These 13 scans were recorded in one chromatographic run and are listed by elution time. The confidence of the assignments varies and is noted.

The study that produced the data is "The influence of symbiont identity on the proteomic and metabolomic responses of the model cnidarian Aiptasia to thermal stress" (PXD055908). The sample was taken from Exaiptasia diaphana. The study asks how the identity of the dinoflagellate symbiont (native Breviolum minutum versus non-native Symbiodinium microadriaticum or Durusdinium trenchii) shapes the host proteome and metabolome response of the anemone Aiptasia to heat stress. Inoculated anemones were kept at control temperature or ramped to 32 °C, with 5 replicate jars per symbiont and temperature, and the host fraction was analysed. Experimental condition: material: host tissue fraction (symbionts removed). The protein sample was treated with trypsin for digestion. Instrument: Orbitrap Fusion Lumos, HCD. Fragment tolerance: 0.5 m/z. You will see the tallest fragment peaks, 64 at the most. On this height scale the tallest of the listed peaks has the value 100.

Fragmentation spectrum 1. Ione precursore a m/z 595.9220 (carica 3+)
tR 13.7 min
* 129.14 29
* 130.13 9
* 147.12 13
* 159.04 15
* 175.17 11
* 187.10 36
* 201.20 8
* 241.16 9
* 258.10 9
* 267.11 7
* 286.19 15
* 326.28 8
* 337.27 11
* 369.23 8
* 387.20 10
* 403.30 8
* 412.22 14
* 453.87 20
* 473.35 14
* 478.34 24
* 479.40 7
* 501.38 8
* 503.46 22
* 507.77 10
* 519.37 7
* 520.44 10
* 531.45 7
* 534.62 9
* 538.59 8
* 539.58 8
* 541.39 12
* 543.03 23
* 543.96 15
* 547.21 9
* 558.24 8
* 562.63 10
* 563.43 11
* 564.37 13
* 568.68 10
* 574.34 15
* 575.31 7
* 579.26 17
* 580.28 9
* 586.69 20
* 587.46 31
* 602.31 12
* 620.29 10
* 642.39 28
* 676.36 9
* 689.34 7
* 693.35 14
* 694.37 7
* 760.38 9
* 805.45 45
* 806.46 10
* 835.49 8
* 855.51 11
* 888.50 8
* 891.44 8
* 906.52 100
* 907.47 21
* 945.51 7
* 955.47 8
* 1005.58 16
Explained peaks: 175.17 -> y1 +R, 579.26 -> y5, 693.35 -> y6 +N, 955.47 -> y8 +DM[+15.9949], 534.62 -> y9 2+ +L, 267.11 -> b2 +EH, 519.37 -> b4 +HD, 620.29 -> b5 +T, 945.51 -> b8 +PLD, 473.35 -> b8 2+, 805.45 -> b14 2+, 676.36 -> y6-NH3, 602.31 -> b5-H2O, 478.34 -> y4 or y8 2+, 694.37 -> y6 isotope
Interpretation: EHHDTPLDM[+15.9949]NTSTDR as its M+1 isotope
Conf.: firm, 99%
Taxon: Exaiptasia diaphana
Residues whose order the peaks leave open: E1-H2, H3-D4, T11-D14

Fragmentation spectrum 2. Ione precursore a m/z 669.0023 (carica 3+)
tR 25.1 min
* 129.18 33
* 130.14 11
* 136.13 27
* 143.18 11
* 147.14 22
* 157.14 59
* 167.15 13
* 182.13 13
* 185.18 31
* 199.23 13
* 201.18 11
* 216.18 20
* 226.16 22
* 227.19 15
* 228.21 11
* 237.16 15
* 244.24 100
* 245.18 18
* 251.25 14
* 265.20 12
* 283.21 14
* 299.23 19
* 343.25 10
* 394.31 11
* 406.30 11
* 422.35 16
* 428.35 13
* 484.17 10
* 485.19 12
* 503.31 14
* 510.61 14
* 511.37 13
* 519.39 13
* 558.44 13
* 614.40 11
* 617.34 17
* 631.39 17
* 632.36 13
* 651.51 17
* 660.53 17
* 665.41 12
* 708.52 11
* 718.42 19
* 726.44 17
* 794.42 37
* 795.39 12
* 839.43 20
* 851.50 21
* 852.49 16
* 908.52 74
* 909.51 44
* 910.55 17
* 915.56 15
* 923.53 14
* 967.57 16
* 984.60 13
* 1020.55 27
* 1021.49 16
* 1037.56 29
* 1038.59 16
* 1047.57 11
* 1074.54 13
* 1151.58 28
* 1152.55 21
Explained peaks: 147.14 -> y1 +K, 519.39 -> y5, 794.42 -> y8 +SST, 923.53 -> y9 +E, 1020.55 -> y10 +P, 251.25 -> b2 +IH, 428.35 -> b7 2+, 984.60 -> b8 +E, 129.18 -> y1-H2O, 967.57 -> b8-NH3, 136.13 -> immonium Y, 795.39 -> y8 isotope, 1021.49 -> y10 isotope
Interpretation: IHLKVTYEPESSTGGEEK as its M+1 isotope
Conf.: good, 90%
Taxon: Exaiptasia diaphana
Residues whose order the peaks leave open: I1-H2, L3-Y7, S11-T13, G14-E17

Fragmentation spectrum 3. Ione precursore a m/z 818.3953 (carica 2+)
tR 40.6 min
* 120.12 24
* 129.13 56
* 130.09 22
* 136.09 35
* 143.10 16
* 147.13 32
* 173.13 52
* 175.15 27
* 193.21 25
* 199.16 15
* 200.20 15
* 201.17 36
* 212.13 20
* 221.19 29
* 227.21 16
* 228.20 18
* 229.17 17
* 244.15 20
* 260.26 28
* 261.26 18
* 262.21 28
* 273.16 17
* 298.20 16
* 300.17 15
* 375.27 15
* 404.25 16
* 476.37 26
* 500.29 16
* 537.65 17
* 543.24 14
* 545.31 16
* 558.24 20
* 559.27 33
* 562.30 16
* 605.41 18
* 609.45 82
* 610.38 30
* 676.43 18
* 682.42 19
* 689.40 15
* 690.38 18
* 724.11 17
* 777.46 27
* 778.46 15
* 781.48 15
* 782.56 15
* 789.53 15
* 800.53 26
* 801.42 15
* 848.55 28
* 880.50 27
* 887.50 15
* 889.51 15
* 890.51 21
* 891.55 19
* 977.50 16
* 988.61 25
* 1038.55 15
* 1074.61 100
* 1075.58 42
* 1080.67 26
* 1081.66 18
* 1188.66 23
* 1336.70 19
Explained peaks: 147.13 -> y1 +K, 262.21 -> y2 +N[+0.9840], 375.27 -> y3 +I, 476.37 -> y4 +T, 605.41 -> y5 +E, 676.43 -> y6 +A, 777.46 -> y7 +T, 848.55 -> y8 +A, 977.50 -> y9 +E, 1074.61 -> y10 +P, 1188.66 -> y11 +N, 221.19 -> b2 +GY, 562.30 -> b5 +LNN, 129.13 -> y1-H2O, 244.15 -> y2-H2O, 545.31 -> b5-NH3, 193.21 -> a2, 136.09 -> immonium Y, 778.46 -> y7 isotope, 1075.58 -> y10 isotope
Interpretation: GYLNNPEATAETIN[+0.9840]K
Conf.: good, 95%
Taxon: Exaiptasia diaphana
Residues whose order the peaks leave open: G1-Y2, L3-N4

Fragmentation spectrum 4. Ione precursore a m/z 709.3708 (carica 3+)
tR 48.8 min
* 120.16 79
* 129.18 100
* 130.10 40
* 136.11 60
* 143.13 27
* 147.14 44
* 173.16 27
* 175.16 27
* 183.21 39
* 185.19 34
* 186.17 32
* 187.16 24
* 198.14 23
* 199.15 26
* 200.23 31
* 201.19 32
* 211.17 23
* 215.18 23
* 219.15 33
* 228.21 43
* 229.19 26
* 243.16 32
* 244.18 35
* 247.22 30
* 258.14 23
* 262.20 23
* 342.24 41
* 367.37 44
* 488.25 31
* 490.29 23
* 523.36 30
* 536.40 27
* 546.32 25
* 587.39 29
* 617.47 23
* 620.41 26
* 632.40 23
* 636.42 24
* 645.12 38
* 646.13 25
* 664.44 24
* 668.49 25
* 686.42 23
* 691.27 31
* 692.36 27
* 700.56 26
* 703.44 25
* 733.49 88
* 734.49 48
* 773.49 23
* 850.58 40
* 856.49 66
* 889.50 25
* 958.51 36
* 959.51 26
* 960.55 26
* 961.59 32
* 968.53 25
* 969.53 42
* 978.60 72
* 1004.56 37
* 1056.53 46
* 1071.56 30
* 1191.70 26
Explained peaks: 147.14 -> y1 +K, 523.36 -> y4 +YNV, 262.20 -> y4 2+, 636.42 -> y5 +I, 733.49 -> y6 +P, 367.37 -> y6 2+, 889.50 -> y8 +GV, 1004.56 -> y9 +D, 243.16 -> b2 +NK, 691.27 -> b6, 129.18 -> y1-H2O, 228.21 -> y2-H2O, 342.24 -> y3-H2O, 215.18 -> a2, 703.44 -> parent-H2O 3+, 136.11 -> immonium Y, 734.49 -> y6 isotope
Interpretation: NKYPSTGPYIDGVPIYNVK as its M+1 isotope
Conf.: good, 90%
Taxon: Exaiptasia diaphana
Residues whose order the peaks leave open: N1-K2, Y3-T6, G7-I10, G12-V13, Y16-V18

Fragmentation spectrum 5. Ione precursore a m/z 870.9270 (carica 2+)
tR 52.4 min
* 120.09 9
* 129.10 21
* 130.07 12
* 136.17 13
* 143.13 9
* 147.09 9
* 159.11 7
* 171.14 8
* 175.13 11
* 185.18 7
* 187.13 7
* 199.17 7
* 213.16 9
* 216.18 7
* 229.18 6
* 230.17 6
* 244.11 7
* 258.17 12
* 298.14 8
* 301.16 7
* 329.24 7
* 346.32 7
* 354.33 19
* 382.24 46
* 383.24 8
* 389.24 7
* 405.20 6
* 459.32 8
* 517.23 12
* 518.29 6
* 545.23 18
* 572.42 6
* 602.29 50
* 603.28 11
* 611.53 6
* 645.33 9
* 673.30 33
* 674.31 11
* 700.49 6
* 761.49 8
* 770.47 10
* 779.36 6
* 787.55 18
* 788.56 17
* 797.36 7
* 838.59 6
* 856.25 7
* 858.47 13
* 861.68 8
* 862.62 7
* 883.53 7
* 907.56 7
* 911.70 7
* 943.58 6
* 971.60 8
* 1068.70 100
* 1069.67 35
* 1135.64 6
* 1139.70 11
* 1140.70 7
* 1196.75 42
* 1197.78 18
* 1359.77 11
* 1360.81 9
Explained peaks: 175.13 -> y1 +R, 346.32 -> y3 +NG, 459.32 -> y4 +L, 572.42 -> y5 +L, 700.49 -> y7 +GA, 787.55 -> y8 +S, 858.47 -> y9 +A, 971.60 -> y10 +L, 1068.70 -> y11 +P, 1139.70 -> y12 +A, 1196.75 -> y13 +G, 1359.77 -> y14 +Y, 382.24 -> b3 +C[+39.9949]TH, 545.23 -> b4 +Y, 602.29 -> b5 +G, 673.30 -> b6 +A, 883.53 -> b8 +PL, 329.24 -> y3-NH3, 354.33 -> a3, 517.23 -> a4, 645.33 -> a6, 770.47 -> y8-NH3 or b7, 136.17 -> immonium Y, 383.24 -> b3 isotope, 603.28 -> b5 isotope, 674.31 -> b6 isotope, 1069.67 -> y11 isotope, 1140.70 -> y12 isotope, 1197.78 -> y13 isotope, 1360.81 -> y14 isotope
Interpretation: C[+39.9949]THYGAPLASGALLNGR
Conf.: fair, 70%

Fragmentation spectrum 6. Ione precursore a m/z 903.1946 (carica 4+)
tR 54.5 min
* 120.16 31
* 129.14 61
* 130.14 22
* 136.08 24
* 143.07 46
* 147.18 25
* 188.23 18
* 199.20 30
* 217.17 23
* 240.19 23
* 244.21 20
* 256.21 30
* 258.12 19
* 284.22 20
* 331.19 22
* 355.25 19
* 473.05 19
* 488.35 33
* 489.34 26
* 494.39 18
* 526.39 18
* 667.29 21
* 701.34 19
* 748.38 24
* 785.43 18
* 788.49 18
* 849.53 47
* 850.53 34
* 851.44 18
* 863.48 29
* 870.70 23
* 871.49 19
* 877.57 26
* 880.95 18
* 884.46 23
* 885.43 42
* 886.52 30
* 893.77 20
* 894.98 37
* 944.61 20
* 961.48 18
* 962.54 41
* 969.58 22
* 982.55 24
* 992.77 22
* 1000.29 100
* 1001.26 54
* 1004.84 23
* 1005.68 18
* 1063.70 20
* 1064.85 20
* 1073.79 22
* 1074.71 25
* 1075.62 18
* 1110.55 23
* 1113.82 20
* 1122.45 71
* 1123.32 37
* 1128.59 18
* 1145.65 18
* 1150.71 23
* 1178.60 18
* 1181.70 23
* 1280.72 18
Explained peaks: 147.18 -> y1 +K, 748.38 -> y6, 849.53 -> y7 +T, 1063.70 -> y9 +TI, 1150.71 -> y10 +S, 894.98 -> y16 2+, 1000.29 -> y18 2+ +PL, 667.29 -> y18 3+, 1073.79 -> y19 2+ +F, 1122.45 -> y20 2+ +P, 1128.59 -> y29 3+, 355.25 -> b3 +LLK, 129.14 -> y1-H2O, 944.61 -> y8-H2O, 199.20 -> a2, 962.54 -> b8 or y8, 120.16 -> immonium F
Interpretation: LLKDEDM[+15.9949]TFEQPFPLKDSGHNSTITC[+57.0215]SLQLK as its M+1 isotope
Conf.: firm, 98%
Residues whose order the peaks leave open: D4-Q11, P14-L15, K16-N21, T23-I24, C26-L30

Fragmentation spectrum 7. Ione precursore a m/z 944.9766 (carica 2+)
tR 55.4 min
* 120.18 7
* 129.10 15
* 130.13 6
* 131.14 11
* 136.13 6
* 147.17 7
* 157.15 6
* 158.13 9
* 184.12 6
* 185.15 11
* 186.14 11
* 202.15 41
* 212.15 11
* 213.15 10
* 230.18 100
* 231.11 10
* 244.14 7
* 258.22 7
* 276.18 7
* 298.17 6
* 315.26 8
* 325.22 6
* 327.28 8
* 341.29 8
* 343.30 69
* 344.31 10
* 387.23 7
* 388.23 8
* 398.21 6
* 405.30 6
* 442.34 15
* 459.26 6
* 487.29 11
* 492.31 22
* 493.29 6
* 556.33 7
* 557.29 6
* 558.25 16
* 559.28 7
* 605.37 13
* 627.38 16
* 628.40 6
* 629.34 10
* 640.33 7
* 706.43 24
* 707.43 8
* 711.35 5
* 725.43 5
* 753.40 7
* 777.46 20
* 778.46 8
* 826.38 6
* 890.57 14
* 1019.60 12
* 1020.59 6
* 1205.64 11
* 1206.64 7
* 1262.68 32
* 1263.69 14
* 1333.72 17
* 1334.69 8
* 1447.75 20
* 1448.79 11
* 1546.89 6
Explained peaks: 147.17 -> y1 +K, 276.18 -> y2 +E, 405.30 -> y3 +E, 492.31 -> y4 +S, 605.37 -> y5 +L, 706.43 -> y6 +T, 777.46 -> y7 +A, 890.57 -> y8 +L, 1019.60 -> y9 +E, 1205.64 -> y11 +GE, 1262.68 -> y12 +G, 1333.72 -> y13 +A, 1447.75 -> y14 +N, 1546.89 -> y15 +V, 230.18 -> b2 +[+57.0215]-TA, 343.30 -> b3 +L, 442.34 -> b4 +V, 556.33 -> b5 +N, 627.38 -> b6 +A, 129.10 -> y1-H2O, 258.22 -> y2-H2O, 387.23 -> y3-H2O, 388.23 -> y3-NH3, 212.15 -> b2-H2O, 325.22 -> b3-H2O, 131.14 -> a1, 202.15 -> a2, 315.26 -> a3, 493.29 -> y4 isotope, 628.40 -> b6 isotope, 707.43 -> y6 isotope, 778.46 -> y7 isotope, 1020.59 -> y9 isotope, 1206.64 -> y11 isotope, 1263.69 -> y12 isotope, 1334.69 -> y13 isotope, 1448.79 -> y14 isotope
Interpretation: [+57.0215]-TALVNAGGEELATLSEEK
Conf.: fair, 70%

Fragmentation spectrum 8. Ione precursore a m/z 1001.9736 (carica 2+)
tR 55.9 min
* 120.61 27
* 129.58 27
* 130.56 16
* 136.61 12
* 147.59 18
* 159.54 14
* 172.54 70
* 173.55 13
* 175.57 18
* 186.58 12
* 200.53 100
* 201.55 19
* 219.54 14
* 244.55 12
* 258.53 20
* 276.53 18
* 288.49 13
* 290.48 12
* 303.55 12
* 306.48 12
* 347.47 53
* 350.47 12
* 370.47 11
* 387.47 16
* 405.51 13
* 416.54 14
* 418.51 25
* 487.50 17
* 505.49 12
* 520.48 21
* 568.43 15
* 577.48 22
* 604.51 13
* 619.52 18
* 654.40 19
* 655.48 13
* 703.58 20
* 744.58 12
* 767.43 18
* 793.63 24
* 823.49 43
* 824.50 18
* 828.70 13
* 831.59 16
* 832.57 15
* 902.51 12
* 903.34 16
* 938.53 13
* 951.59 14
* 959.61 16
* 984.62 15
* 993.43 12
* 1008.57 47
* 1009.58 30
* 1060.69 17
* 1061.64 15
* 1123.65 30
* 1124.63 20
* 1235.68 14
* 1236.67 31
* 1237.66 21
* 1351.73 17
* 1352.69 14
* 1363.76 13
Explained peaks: 276.53 -> y2 +EK, 405.51 -> y3 +E, 520.48 -> y4 +D, 619.52 -> y5 +V, 823.49 -> y7 +GF, 951.59 -> y8 +K, 1008.57 -> y9 +G, 1123.65 -> y10 +D, 1236.67 -> y11 +I, 1351.73 -> y12 +D, 793.63 -> y14 2+ +SF, 902.51 -> y16 2+ +FA, 200.53 -> b2 +[+57.0215]-AA, 347.47 -> b3 +F, 418.51 -> b4 +A, 505.49 -> b5 +S, 767.43 -> b7 +FD, 487.50 -> b5-H2O, 172.54 -> a2, 993.43 -> parent-H2O 2+, 824.50 -> y7 isotope, 1009.58 -> y9 isotope, 1124.63 -> y10 isotope, 1352.69 -> y12 isotope
Interpretation: [+57.0215]-AAFASFDIDGKGFVDEEK
Conf.: fair, 75%

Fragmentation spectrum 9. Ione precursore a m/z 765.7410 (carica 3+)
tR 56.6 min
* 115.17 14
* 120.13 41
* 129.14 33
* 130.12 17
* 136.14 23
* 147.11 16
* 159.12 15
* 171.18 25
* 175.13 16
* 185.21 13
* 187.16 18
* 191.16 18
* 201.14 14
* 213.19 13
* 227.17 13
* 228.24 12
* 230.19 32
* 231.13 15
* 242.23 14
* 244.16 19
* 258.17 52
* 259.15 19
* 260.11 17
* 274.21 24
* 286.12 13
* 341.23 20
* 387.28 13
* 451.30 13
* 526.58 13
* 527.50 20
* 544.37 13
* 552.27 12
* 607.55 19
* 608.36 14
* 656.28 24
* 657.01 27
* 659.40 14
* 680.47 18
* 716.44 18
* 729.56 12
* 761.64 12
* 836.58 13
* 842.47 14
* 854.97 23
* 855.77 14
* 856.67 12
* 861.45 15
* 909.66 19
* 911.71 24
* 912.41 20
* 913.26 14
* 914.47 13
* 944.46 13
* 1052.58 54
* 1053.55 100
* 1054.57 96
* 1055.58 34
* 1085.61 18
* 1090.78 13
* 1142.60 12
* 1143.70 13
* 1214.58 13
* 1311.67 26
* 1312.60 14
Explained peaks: 175.13 -> y1 +R, 544.37 -> y5, 659.40 -> y6 +D, 716.44 -> y7 +G, 944.46 -> y9 +DI, 680.47 -> y13 2+, 854.97 -> y16 2+ +SVY, 911.71 -> y17 2+ +L, 1090.78 -> y21 2+, 171.18 -> b2 +IG, 244.16 -> a3, 341.23 -> b4-H2O or y3-H2O, 136.14 -> immonium Y
Interpretation: IGTSILSVYATDKDIGDNAAIR as its M+2 isotope
Conf.: firm, 99%
Taxon: Exaiptasia diaphana
Residues whose order the peaks leave open: T3-I5, S7-Y9, A10-K13, D14-I15, N18-I21

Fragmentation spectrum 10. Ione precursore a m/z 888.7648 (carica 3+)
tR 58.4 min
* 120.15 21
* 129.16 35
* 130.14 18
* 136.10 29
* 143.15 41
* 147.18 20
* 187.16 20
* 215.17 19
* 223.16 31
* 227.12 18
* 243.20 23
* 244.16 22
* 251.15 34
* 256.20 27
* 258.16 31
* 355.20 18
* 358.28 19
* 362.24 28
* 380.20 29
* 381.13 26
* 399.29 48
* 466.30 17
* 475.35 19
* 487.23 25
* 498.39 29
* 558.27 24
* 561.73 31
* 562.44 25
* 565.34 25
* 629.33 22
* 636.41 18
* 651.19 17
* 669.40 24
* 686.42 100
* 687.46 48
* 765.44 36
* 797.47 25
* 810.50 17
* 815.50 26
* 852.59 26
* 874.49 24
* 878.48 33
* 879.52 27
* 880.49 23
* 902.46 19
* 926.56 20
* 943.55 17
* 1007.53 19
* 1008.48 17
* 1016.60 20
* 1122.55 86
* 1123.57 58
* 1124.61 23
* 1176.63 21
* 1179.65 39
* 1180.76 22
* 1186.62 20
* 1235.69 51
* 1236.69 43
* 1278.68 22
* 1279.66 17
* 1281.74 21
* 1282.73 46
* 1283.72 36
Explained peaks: 147.18 -> y1 +K, 362.24 -> y3 +NT, 475.35 -> y4 +L, 686.42 -> y6 +PN, 815.50 -> y7 +E, 943.55 -> y8 +Q, 1186.62 -> y10 +DQ, 243.20 -> b2 +LE, 565.34 -> b5 +NHA, 636.41 -> b6 +A, 765.44 -> b7 +E, 878.48 -> b8 +L, 1007.53 -> b9 +E, 1122.55 -> b10 +D, 561.73 -> b10 2+, 1235.69 -> b11 +L, 129.16 -> y1-H2O, 669.40 -> y6-NH3, 215.17 -> a2, 466.30 -> a4, 687.46 -> y6 isotope, 1123.57 -> b10 isotope, 1236.69 -> b11 isotope
Interpretation: LENHAAELEDLIEDQQEPNLNTK as its M+1 isotope
Conf.: firm, 99%
Taxon: Exaiptasia diaphana
Residues whose order the peaks leave open: L1-E2, N3-A5, I12-E13, D14-Q15, P18-N19, N21-T22

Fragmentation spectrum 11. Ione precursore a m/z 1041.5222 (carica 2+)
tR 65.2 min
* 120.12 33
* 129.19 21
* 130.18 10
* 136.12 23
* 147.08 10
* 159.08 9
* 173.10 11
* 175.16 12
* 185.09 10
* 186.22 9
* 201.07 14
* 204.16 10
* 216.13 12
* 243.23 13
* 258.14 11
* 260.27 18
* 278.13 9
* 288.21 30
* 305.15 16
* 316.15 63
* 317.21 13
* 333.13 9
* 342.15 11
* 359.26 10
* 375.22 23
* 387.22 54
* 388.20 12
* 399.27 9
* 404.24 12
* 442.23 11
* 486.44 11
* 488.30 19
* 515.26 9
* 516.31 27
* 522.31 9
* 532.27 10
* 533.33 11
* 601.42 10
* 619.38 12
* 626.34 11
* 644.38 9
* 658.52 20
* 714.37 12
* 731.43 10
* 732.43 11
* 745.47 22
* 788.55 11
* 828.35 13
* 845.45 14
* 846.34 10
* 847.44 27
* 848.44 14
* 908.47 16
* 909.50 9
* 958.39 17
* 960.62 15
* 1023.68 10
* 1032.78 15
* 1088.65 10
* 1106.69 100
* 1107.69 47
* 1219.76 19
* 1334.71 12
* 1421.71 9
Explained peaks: 147.08 -> y1 +K, 260.27 -> y2 +L, 375.22 -> y3 +D, 488.30 -> y4 +L, 601.42 -> y5 +L, 658.52 -> y6 +G, 745.47 -> y7 +S, 908.47 -> y8 +Y, 1106.69 -> y10 +PT, 1219.76 -> y11 +I, 1334.71 -> y12 +D, 1421.71 -> y13 +S, 333.13 -> b2 +[+57.0215]-QF, 404.24 -> b3 +A, 533.33 -> b4 +E, 129.19 -> y1-H2O, 243.23 -> y2-NH3, 1088.65 -> y10-H2O, 316.15 -> b2-NH3, 387.22 -> b3-NH3, 515.26 -> b4-H2O, 516.31 -> b4-NH3, 644.38 -> b5-NH3, 731.43 -> b6-NH3, 845.45 -> b7-H2O, 958.39 -> b8-H2O, 305.15 -> a2, 1032.78 -> parent-H2O 2+, 120.12 -> immonium F, 136.12 -> immonium Y, 388.20 -> b3-NH3 isotope, 909.50 -> y8 isotope, 1107.69 -> y10 isotope
Interpretation: [+57.0215]-QFAEQSDIPTYSGLLDLK
Conf.: tentative, 60%

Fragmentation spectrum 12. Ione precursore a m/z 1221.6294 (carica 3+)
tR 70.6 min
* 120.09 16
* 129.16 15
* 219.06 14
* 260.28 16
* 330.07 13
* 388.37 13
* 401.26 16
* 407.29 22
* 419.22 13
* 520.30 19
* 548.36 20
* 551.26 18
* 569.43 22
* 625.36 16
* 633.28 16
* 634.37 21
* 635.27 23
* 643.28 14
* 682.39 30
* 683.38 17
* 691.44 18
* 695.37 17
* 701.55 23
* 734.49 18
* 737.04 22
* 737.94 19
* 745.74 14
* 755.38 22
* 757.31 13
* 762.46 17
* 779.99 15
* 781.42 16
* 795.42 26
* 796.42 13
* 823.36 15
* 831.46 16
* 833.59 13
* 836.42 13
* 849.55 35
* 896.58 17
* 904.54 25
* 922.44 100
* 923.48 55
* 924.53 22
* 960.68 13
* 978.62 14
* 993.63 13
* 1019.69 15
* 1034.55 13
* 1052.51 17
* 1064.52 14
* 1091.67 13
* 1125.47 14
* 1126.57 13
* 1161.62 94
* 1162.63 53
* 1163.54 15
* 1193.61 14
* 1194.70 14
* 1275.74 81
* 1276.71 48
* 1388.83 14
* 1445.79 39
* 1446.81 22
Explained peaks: 260.28 -> y2 +LK, 407.29 -> y3 +F, 634.37 -> y5 +NI, 691.44 -> y6 +G, 762.46 -> y7 +A, 849.55 -> y8 +S, 1064.52 -> y10 +SQ, 1161.62 -> y11 +P, 1275.74 -> y12 +N, 1388.83 -> y13 +I, 1445.79 -> y14 +G, 779.99 -> y15 2+ +I, 219.06 -> b2 +FA, 419.22 -> b4 +AE, 548.36 -> b5 +E, 695.37 -> b6 +F, 823.36 -> b7 +K, 922.44 -> b8 +V, 1052.51 -> b20 2+, 129.16 -> y1-H2O, 831.46 -> y8-H2O, 401.26 -> b4-H2O, 904.54 -> b8-H2O, 795.42 -> a7, 520.30 -> y4 or a5, 120.09 -> immonium F, 923.48 -> b8 isotope, 1162.63 -> y11 isotope, 1276.71 -> y12 isotope, 1446.81 -> y14 isotope
Interpretation: FAAEEFKVPPDTSAIITNDGIGINPSQSAGNIFLK as its M+1 isotope
Conf.: firm, 98%
Taxon: Exaiptasia diaphana
Residues whose order the peaks leave open: F1-A2, A3-E4, P9-G20, S26-Q27, N31-I32, L34-K35

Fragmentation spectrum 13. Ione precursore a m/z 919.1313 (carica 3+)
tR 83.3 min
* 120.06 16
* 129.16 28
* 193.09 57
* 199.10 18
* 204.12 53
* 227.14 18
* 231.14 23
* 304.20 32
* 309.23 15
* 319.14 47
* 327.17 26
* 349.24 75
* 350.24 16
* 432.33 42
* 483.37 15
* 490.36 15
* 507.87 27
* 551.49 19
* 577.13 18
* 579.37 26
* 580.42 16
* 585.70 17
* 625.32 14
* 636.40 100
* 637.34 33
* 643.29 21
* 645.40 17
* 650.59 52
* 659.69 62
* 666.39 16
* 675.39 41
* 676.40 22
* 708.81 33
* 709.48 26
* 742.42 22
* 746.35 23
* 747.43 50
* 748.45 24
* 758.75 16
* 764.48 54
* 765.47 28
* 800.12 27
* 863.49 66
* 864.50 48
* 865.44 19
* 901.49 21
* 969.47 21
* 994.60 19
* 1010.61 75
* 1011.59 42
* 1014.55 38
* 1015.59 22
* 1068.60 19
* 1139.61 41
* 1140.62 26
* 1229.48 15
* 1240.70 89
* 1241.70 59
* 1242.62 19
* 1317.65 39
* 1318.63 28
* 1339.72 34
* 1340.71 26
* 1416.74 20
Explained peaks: 204.12 -> y2 +GK, 319.14 -> y3 +D, 432.33 -> y4 +L, 579.37 -> y5 +F, 636.40 -> y6 +G, 764.48 -> y7 +Q, 863.49 -> y8 +V, 1010.61 -> y9 +F, 1139.61 -> y10 +E, 1240.70 -> y11 +T, 1339.72 -> y12 +V, 349.24 -> b2 +[+57.0215]-YK, 675.39 -> b5 +PTQ, 901.49 -> b7 +PE, 1014.55 -> b8 +I, 507.87 -> b8 2+, 551.49 -> b9 2+ +S, 1317.65 -> b11 +SE, 659.69 -> b11 2+, 1416.74 -> b12 +V, 708.81 -> b12 2+, 758.75 -> b13 2+ +V, 129.16 -> y1-H2O, 746.35 -> y7-H2O, 747.43 -> y7-NH3, 800.12 -> b14-H2O 2+, 193.09 -> a1, 120.06 -> immonium F, 350.24 -> b2 isotope, 637.34 -> y6 isotope, 676.40 -> b5 isotope, 748.45 -> y7-NH3 isotope, 765.47 -> y7 isotope, 1011.59 -> y9 isotope, 1015.59 -> b8 isotope, 1140.62 -> y10 isotope, 1241.70 -> y11 isotope, 1318.63 -> b11 isotope, 1340.71 -> y12 isotope
Interpretation: [+57.0215]-YKPTQPEISSEVVTEFVQGFLDGK
Conf.: tentative, 50%
Other possibilities: YK[+57.0215]PTQPEISSEVVTEFVQGFLDGK [speculative, 20%]
Localization is not certain.